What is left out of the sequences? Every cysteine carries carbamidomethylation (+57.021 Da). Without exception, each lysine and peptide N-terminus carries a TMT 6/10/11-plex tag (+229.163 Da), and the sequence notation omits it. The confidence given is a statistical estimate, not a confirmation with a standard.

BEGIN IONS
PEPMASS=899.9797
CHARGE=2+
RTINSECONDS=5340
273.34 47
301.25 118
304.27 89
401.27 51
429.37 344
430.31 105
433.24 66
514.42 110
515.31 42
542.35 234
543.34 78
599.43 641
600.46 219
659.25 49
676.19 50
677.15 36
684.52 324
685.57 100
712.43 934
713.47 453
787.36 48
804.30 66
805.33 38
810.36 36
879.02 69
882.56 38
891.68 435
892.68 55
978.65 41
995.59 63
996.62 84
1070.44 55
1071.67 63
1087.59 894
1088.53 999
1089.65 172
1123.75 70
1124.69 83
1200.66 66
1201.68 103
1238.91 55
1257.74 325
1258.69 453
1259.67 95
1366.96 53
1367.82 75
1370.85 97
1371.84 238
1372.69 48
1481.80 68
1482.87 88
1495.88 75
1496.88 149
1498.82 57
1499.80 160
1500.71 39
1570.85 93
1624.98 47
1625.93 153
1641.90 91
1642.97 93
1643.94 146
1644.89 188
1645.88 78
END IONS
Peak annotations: a1 (273.34); b1 (301.25); y2 (304.27); a2 (401.27); b2 (429.37); b2 M+1 (430.31); y3 (433.24); a3 (514.42); b3 (542.35); b3 M+1 (543.34); b4 (599.43); b4 M+1 (600.46); y5-NH3 (659.25); a5 (684.52); b5 (712.43); b5 M+1 (713.47); y6-NH3 (787.36); y6 (804.30); y6 M+1 (805.33); b8-NH3 (978.65); b8 (995.59); y9-NH3 (1070.44); y9 (1087.59); b9 (1123.75); y10 (1200.66); y11 (1257.74); b11 (1366.96); y12 (1370.85); y13-NH3 (1481.80); b12 (1495.88); y13 (1498.82); b13 (1624.98)
First choice: AQLGLPSVQNEEER
P(correct): 99%
Modifications: only the fixed ones
Precursor error: +1.4 ppm
Explained intensity: 56%
Bond coverage: 10 of 13
Order taken from the database: P6-V8, N10-E11

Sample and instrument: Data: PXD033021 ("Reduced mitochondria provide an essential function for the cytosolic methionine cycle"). Sample origin: Paratrimastix pyriformis. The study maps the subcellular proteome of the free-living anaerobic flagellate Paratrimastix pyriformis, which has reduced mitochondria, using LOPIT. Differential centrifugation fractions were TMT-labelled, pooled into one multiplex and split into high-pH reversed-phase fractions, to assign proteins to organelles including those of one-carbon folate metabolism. Sample details: material: cells; tmt channels: differential centrifugation subcellular fractions (LOPIT). Proteins were proteolysed with trypsin. Note that the data were acquired on Orbitrap Fusion with CID fragmentation. Fragment m/z values are accurate only to about 0.5.